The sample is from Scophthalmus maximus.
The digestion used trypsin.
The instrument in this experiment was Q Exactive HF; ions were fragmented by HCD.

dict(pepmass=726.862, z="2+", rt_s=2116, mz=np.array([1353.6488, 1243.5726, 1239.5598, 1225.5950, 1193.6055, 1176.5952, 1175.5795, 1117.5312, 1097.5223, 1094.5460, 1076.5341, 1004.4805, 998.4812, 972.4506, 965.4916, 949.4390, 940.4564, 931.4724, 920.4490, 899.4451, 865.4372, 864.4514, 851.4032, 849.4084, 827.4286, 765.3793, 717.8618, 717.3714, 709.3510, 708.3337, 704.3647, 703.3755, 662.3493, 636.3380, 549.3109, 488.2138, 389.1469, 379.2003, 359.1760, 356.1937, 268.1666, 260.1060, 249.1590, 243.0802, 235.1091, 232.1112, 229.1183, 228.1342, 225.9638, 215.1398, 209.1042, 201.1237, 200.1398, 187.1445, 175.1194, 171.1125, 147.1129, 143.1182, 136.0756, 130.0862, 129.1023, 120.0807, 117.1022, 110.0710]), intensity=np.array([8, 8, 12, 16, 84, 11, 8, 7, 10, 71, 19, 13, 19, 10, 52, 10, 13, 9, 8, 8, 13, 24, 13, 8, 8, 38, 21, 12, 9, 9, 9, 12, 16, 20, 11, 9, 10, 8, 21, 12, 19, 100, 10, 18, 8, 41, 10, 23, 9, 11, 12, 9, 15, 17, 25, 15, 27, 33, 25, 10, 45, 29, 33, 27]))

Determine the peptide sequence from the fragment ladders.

Taking the precursor at m/z 726.862 with its charge of 2+, we get a neutral mass of 1451.709 Da.

y ions in order from the C-terminus, measured from water plus a proton (19.018):
y1 147.1129: +128.0951 = K
y3 379.2003: +232.0874 = possibly M + T
y5 549.3109: +170.1106 = possibly A + V, or G + L/I
y6 636.3380: +87.0271 = S
y7 765.3793: +129.0413 = E
y8 864.4514: +99.0721 = V
y9 965.4916: +101.0402 = T
y10 1094.5460: +129.0544 = E
y11 1193.6055: +99.0595 = V
y12 1353.6488: +160.0433 = C(+57.02)
What remains between the final y ion and the whole peptide (MH+)? 99.07 = V

b-ion ladder, read starting at the N-terminus, from a single proton (1.007):
b2 260.1060: +259.0987 = possibly C(+57.02) + V, or M + Q
b3 359.1760: +99.0700 = V
b4 488.2138: +129.0378 = E

That gives VC(+57.02)VETVES[170.1106 Da][232.0874 Da]K; these steps do not settle the rest.

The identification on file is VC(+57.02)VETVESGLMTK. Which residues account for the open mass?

GL weighs 170.106, for the gap of 170.1106.
MT weighs 232.088, for the gap of 232.0874.
Whole peptide: calculated 1451.700 Da, measured 1451.709.

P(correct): 90%
Matched peaks: 129.1023 -> y1-18, 130.0862 -> y1-17, 143.1182 -> GL-28 internal, 147.1129 -> y1, 171.1125 -> GL internal, 201.1237 -> TV internal, 229.1183 -> VE internal, 232.1112 -> a2, 260.1060 -> b2, 359.1760 -> b3, 379.2003 -> y3, 389.1469 -> C(+57.02)VE internal, 488.2138 -> b4, 549.3109 -> y5, 636.3380 -> y6, 717.8618 -> precursor-18(2+), 765.3793 -> y7, 864.4514 -> y8, 965.4916 -> y9, 1076.5341 -> y10-18, 1094.5460 -> y10, 1175.5795 -> y11-18, 1176.5952 -> y11-17, 1193.6055 -> y11, 1353.6488 -> y12